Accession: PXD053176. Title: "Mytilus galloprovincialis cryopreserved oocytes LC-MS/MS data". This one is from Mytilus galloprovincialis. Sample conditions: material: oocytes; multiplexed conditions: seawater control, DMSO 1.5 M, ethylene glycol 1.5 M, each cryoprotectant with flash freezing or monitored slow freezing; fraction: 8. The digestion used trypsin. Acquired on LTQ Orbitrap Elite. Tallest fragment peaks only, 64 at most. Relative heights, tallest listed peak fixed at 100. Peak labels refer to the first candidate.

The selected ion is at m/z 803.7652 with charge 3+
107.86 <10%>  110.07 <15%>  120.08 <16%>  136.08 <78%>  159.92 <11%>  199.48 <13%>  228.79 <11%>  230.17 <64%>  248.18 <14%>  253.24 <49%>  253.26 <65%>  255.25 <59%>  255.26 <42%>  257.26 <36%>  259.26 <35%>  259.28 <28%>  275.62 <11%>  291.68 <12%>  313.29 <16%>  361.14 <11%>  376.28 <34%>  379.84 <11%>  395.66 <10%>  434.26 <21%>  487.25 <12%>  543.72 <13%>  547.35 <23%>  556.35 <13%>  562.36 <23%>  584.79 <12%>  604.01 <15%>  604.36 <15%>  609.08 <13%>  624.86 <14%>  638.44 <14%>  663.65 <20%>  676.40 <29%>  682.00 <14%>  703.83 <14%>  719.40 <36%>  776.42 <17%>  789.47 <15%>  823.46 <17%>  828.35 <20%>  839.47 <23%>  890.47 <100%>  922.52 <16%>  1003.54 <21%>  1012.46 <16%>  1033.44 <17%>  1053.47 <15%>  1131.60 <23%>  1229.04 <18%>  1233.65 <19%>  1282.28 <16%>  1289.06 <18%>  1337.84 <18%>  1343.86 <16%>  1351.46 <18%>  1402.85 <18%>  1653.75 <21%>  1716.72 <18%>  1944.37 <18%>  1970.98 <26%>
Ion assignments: {"120.08": "imm(F)", "136.08": "imm(Y)", "230.17": "cleaved tag", "376.28": "y1", "434.26": "b2", "547.35": "b3", "562.36": "y2", "604.36": "b4", "676.40": "y3", "719.40": "b5", "776.42": "b6", "839.47": "y4", "890.47": "b7", "1003.54": "b8", "1131.60": "b9"}
Candidates:
#1 (tmt)-FGIGDGNLQYYLYNWK(tmt) 99%
Molecular formula: C110[13C]8H167N23[15N]2O29
Theoretical neutral mass: 2408.2571 Da
Precursor error: +6.9 ppm
Matched intensity: 35%
Cleavages seen: 12 of 15
Source protein: glycylpeptide N-tetradecanoyltransferase (MGAL_10B023988, A0A8B6H4W7)
Location: 1567-1582
Taxon: Mytilus galloprovincialis
Order taken from the database: F1-G2, Y10-L12